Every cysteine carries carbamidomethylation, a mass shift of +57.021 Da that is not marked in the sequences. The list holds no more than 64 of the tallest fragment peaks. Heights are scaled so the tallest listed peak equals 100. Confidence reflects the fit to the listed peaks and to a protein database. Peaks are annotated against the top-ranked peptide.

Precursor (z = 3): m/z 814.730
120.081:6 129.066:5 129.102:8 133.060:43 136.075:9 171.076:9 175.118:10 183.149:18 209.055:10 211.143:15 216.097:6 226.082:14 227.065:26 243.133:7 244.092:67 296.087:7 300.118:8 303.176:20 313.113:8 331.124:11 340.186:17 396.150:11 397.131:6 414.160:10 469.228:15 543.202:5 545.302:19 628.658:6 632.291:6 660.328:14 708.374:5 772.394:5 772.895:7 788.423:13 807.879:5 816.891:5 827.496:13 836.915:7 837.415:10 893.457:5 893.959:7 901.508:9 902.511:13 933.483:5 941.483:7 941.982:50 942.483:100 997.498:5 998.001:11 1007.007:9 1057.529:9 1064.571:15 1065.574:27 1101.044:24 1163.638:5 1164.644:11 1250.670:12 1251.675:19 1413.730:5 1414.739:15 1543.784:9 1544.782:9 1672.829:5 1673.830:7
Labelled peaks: 175.12 [y1] | 303.18 [y2] | 545.30 [y4] | 660.33 [y5] | 788.42 [y6] | 901.51 [y7] | 1064.57 [y8] | 1163.64 [y9] | 1250.67 [y10] | 1413.73 [y11] | 941.48 [y15++] | 244.09 [b2] | 331.12 [b3] | 226.08 [b2-H2O] | 227.07 [b2-NH3] | 313.11 [b3-H2O] | 414.16 [b4-H2O] | 543.20 [b5-H2O] | 216.10 [a2] | 340.19 [internal EPL] | 469.23 [internal EPLE] | 632.29 [internal PLEEY] | 136.08 [imm Y]
Peptide matches:
#1 DQSTEPLEEYSVYLKDLEQR (prob. 99%)
Molecular formula: C106H164N26O40; Calculated monoisotopic mass: 2441.1598 Da; Matched intensity: 37%; Source protein: Dolichyl-diphosphooligosaccharide--protein glycosyltransferase subunit WBP1 (WBP1, P33767); Position in protein: 31-50; Neutral mass: 2441.168 Da; Termini: one end was not made by the enzyme; Order not fixed by the main ion series: D1-Q2, T4-E5, P6-E9, L17-E18

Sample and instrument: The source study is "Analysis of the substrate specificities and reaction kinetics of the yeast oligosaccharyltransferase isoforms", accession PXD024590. Biological source: Saccharomyces cerevisiae. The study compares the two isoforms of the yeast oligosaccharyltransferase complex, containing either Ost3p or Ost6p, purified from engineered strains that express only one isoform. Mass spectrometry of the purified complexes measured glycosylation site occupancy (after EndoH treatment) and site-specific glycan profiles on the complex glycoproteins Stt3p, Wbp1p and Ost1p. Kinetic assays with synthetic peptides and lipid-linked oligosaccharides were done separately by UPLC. Experimental condition: strain: BY4742 derivative; material: purified oligosaccharyltransferase complex; genotype: OST3 complex only (ost6 deletion, OST3 overexpression, OST4-1D4 tag); extract: tryptic peptides, EndoH deglycosylated. Proteins were subjected to digestion with trypsin. Data were collected with HCD fragmentation on Q Exactive.